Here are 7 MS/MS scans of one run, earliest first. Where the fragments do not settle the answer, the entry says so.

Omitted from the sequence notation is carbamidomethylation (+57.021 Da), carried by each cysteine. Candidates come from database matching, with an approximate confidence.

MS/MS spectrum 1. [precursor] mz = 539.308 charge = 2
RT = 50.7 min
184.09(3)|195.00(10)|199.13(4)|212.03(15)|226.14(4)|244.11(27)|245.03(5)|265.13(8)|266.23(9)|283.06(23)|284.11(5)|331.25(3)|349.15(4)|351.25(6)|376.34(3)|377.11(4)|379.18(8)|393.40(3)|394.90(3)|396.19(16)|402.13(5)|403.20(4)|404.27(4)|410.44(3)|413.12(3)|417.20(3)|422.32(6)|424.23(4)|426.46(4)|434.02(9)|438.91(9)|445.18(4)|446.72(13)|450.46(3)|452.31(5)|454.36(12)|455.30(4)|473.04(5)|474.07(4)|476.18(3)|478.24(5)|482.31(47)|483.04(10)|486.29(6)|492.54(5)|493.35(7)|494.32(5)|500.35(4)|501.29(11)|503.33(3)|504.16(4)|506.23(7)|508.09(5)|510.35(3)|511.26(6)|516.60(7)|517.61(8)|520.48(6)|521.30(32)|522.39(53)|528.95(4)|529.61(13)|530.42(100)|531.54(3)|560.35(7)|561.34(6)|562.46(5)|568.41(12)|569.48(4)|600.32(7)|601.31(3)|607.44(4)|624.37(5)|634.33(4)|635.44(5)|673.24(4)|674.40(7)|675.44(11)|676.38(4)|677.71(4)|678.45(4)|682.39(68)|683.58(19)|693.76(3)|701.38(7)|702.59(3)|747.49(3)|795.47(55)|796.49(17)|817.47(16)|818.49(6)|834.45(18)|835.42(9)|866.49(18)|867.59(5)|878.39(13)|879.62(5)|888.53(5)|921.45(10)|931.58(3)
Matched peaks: 184.09: a2, 195.00: b2-NH3, 212.03: b2, 226.14: y2-H2O, 244.11: y2, 265.13: b3-H2O, 266.23: b3-NH3, 283.06: b3, 379.18: b4-NH3, 396.19: b4, 434.02: y8²⁺, 454.36: y4, 455.30: y4 iso1, 482.31: y9²⁺, 510.35: b5, 530.42: prec-H2O²⁺, 568.41: y5, 569.48: y5 iso1, 624.37: b6, 682.39: y6, 683.58: y6 iso1, 795.47: y7, 796.49: y7 iso1, 817.47: b8-NH3, 818.49: b8-NH3 iso1, 834.45: b8, 835.42: b8 iso1, 866.49: y8, 867.59: y8 iso1, 931.58: b9
First choice: NPAINNPLPK (99%)
Modified residues: none; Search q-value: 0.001; Order not fixed by the main ion series: P7-L8

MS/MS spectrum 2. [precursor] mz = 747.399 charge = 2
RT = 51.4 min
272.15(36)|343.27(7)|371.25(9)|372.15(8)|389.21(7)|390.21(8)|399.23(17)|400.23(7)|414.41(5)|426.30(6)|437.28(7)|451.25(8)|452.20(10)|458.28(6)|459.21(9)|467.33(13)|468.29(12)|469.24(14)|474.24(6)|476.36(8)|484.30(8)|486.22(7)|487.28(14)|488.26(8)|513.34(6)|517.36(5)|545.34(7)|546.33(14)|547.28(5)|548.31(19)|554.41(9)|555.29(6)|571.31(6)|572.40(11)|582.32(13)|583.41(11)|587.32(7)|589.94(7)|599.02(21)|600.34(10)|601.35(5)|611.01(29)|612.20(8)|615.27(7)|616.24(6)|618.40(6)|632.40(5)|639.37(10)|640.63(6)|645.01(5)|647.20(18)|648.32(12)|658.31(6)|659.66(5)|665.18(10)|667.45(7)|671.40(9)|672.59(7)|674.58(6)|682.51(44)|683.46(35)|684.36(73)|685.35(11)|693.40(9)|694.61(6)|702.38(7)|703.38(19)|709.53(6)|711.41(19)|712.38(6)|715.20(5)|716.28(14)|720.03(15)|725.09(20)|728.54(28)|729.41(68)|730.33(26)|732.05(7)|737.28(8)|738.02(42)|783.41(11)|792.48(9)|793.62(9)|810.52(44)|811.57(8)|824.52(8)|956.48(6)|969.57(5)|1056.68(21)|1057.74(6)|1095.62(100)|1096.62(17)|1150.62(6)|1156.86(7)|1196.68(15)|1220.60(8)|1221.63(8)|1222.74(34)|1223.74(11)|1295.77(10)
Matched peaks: 272.15: y2, 371.25: a4, 399.23: b4, 548.31: y10²⁺, 587.32: y5, 599.02: y11²⁺, 684.36: y6, 685.35: y6 iso1, 693.40: b7-H2O, 711.41: b7, 712.38: b7 iso1, 738.02: prec-H2O²⁺, 783.41: y7, 792.48: b8-H2O, 810.52: b8, 811.57: b8 iso1, 1095.62: y10, 1096.62: y10 iso1, 1196.68: y11, 1222.74: b12, 1223.74: b12 iso1, 1295.77: y12
First choice: VVVTPTNVPAEDPR (99%)
Modified residues: none; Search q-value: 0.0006; Order not fixed by the main ion series: P5-N7, A10-D12, P13-R14

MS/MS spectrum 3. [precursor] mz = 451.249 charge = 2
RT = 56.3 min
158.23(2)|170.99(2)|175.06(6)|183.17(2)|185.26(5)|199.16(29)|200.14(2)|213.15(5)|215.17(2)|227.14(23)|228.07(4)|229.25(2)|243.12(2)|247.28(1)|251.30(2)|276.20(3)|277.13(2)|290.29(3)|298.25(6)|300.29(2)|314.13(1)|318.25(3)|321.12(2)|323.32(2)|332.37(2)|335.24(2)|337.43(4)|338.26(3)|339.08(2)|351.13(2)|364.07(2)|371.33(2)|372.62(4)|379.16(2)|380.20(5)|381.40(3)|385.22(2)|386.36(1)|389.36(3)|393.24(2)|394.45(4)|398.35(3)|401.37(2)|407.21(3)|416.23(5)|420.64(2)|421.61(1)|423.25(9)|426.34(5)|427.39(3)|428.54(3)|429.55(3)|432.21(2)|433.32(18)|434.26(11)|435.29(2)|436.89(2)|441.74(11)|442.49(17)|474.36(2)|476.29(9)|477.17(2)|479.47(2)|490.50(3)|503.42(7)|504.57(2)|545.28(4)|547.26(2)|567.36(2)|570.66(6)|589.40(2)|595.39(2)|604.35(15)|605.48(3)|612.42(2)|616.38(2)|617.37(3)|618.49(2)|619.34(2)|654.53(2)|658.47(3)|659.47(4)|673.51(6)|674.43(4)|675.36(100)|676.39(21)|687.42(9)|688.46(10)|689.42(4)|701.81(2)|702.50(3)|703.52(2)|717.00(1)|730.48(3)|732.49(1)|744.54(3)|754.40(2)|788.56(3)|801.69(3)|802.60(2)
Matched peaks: 175.06: y1, 199.16: a2, 227.14: b2, 290.29: y2, 298.25: b3, 426.34: b4, 442.49: prec-H2O²⁺, 476.29: y3, 477.17: y3 iso1, 595.39: b5-NH3, 604.35: y4, 605.48: y4 iso1, 675.36: y5, 676.39: y5 iso1
First choice: LIAQWDR (99%)
Modified residues: none; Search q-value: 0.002; Order not fixed by the main ion series: none

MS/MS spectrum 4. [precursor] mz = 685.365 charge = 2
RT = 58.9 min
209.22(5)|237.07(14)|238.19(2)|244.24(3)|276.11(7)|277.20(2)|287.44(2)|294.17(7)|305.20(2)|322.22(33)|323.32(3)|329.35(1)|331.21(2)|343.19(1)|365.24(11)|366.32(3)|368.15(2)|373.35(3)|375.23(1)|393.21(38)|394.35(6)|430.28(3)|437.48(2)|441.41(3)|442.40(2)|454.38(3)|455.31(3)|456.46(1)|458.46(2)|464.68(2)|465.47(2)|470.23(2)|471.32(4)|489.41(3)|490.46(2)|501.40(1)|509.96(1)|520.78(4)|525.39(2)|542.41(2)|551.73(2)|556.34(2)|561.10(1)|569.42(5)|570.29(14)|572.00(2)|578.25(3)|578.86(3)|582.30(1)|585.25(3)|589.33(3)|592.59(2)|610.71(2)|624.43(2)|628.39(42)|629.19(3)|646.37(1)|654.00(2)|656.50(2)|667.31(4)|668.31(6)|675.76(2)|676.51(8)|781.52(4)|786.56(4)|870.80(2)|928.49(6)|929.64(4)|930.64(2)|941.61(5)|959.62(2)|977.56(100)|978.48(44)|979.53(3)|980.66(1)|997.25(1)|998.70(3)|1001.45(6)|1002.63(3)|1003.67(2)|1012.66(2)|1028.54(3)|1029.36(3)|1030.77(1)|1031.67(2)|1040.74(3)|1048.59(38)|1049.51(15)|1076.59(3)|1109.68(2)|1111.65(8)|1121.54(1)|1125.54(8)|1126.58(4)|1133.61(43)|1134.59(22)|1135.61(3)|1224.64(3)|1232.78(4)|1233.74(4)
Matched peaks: 209.22: a2, 237.07: b2, 276.11: b3-H2O, 294.17: b3, 322.22: y2, 365.24: a4, 393.21: b4, 394.35: b4 iso1, 489.41: y9²⁺, 589.33: b6, 628.39: b7-H2O, 676.51: prec-H2O²⁺, 781.52: y7, 977.56: y9, 978.48: y9 iso1, 1048.59: b11, 1049.51: b11 iso1, 1076.59: y10, 1133.61: y11, 1134.59: y11 iso1, 1232.78: y12, 1233.74: y12 iso1
First choice: HVGVPVGTSVDFR (99%)
Modified residues: none; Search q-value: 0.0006; Order not fixed by the main ion series: P5-V6, G7-D11, F12-R13

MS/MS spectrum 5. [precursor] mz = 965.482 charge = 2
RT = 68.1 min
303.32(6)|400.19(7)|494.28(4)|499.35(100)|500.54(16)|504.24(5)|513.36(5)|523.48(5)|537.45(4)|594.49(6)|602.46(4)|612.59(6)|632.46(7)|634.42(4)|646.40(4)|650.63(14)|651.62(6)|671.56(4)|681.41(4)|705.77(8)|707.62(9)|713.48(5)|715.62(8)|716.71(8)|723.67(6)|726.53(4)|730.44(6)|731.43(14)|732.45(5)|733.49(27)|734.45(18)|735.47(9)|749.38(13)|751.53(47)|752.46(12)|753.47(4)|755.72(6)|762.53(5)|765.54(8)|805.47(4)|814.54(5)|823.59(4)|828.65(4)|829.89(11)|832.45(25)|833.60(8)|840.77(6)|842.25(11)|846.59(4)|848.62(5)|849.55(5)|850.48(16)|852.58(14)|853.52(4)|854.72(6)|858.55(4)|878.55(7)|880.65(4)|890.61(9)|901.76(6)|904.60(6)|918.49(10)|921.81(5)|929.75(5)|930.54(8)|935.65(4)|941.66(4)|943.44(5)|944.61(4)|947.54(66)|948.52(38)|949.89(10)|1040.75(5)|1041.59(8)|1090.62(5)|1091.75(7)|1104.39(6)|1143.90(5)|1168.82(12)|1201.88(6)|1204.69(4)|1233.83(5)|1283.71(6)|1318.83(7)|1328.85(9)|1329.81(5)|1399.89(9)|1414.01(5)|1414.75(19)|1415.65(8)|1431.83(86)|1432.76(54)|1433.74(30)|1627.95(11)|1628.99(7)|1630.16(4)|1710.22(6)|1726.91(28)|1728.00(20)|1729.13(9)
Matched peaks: 303.32: y3, 499.35: y5, 500.54: y5 iso1, 513.36: b5-H2O, 594.49: y6-H2O, 602.46: b6, 612.59: y6, 726.53: y7, 762.53: b7, 823.59: y8-NH3, 840.77: y8, 890.61: b8, 1040.75: y10, 1090.62: b10, 1168.82: y11, 1204.69: b11, 1318.83: b12, 1328.85: y12, 1329.81: y12 iso1, 1399.89: y13, 1414.75: b13-NH3, 1415.65: b13-NH3 iso1, 1431.83: b13, 1432.76: b13 iso1, 1627.95: b15, 1628.99: b15 iso1, 1726.91: b16, 1728.00: b16 iso1
First choice: SACVIACQAENNIPVVGK (99%)
Modified residues: only the fixed ones; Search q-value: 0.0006; Order not fixed by the main ion series: S1-I5, A9-E10, P14-V15, G17-K18

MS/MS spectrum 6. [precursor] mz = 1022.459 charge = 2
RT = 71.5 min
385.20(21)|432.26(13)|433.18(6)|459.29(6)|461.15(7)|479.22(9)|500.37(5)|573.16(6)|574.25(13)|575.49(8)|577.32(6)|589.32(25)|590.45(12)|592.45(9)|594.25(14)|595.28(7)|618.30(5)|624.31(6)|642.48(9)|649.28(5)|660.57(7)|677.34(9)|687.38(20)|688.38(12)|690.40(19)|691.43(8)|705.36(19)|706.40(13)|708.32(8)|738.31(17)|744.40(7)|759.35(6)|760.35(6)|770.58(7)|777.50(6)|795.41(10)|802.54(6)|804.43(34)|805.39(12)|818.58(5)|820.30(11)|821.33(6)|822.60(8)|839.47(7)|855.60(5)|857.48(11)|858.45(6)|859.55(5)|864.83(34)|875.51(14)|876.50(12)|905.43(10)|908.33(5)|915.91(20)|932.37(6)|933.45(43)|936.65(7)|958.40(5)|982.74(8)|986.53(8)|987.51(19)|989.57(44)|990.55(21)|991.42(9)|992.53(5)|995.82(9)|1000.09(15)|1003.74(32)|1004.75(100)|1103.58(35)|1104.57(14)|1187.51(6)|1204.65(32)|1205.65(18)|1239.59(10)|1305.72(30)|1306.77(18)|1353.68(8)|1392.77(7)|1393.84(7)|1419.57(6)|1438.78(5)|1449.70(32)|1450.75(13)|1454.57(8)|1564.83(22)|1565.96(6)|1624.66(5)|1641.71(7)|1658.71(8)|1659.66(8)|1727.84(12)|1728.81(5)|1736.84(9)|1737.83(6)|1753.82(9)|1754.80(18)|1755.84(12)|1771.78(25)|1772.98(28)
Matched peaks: 385.20: y3, 461.15: b3-H2O, 479.22: b3, 589.32: y5, 590.45: y5 iso1, 594.25: b4, 690.40: y6, 691.43: y6 iso1, 738.31: b6, 804.43: y7, 805.39: y7 iso1, 839.47: b7, 864.83: y16²⁺, 932.37: y8, 989.57: y9, 990.55: y9 iso1, 1103.58: y10, 1104.57: y10 iso1, 1187.51: y11-NH3, 1204.65: y11, 1205.65: y11 iso1, 1239.59: b11, 1305.72: y12, 1306.77: y12 iso1, 1353.68: b12, 1392.77: y13, 1393.84: y13 iso1, 1449.70: y14, 1450.75: y14 iso1, 1454.57: b13, 1564.83: y15, 1565.96: y15 iso1, 1641.71: b15-NH3, 1658.71: b15, 1659.66: b15 iso1, 1727.84: y16, 1728.81: y16 iso1, 1753.82: b16-H2O, 1754.80: b16-NH3, 1755.84: b16-NH3 iso1, 1771.78: b16
First choice: WEYDGSTTNGQNTGFIPR as its M+1 isotope (75%); or WEYDGSTTN[Deamidated]GQNTGFIPR (15%)

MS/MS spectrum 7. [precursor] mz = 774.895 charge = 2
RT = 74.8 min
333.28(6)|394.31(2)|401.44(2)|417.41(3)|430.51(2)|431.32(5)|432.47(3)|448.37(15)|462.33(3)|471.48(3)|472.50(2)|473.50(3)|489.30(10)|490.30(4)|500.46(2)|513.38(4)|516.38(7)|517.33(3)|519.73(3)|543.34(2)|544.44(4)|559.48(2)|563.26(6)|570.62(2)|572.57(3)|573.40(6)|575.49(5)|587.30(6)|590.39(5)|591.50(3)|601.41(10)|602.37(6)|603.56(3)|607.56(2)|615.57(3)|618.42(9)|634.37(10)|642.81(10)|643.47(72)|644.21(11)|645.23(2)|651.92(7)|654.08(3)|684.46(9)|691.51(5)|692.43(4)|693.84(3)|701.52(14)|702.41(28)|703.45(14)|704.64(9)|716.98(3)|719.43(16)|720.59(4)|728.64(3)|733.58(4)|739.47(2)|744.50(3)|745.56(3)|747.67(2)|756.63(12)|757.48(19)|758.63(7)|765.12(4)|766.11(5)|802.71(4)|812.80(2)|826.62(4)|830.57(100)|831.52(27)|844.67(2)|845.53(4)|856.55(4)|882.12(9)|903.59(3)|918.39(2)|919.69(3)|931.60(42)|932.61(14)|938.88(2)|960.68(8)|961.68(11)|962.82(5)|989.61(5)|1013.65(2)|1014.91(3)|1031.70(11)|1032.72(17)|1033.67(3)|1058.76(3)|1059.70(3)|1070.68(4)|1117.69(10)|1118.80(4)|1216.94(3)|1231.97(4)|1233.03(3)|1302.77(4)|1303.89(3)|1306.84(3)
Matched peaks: 333.28: y3, 462.33: y4, 575.49: y5, 590.39: a5, 601.41: b5-NH3, 618.42: b5, 691.51: a6, 701.52: b6-H2O, 702.41: b6-NH3, 703.45: b6-NH3 iso1, 719.43: b6, 720.59: b6 iso1, 830.57: y8, 831.52: y8 iso1, 845.53: a8, 856.55: b8-NH3, 931.60: y9, 932.61: y9 iso1, 1059.70: a10, 1070.68: b10-NH3, 1117.69: y10, 1118.80: y10 iso1, 1302.77: y12, 1303.89: y12 iso1
First choice: VFANWTPGTLEGTR (99%)
Modified residues: none; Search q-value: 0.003; Order not fixed by the main ion series: V1-F2, A3-N4, P7-T9, G12-R14

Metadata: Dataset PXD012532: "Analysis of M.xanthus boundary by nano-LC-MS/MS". The specimen is from Myxococcus xanthus DK 1622. Colony cells at interaction zone scraped from CTT agar, sonicated in PBS, reduced/alkylated, filter desalted, trypsin in-solution digest, ZipTip C18; nano-LC C18 (Reprosil) 120 min gradient, LTQ Orbitrap Velos Pro, DDA top10 CID. Sample details: strain: DK1622; material: colony cells from interaction zone; medium: CTT agar (1.5%); pairing: wild type with wild type (non-boundary); genotype: wild type. Protease used: trypsin. Instrument: LTQ Orbitrap Velos (fragmentation by CID). Fragments were measured at unit resolution, so match them within 0.5 m/z.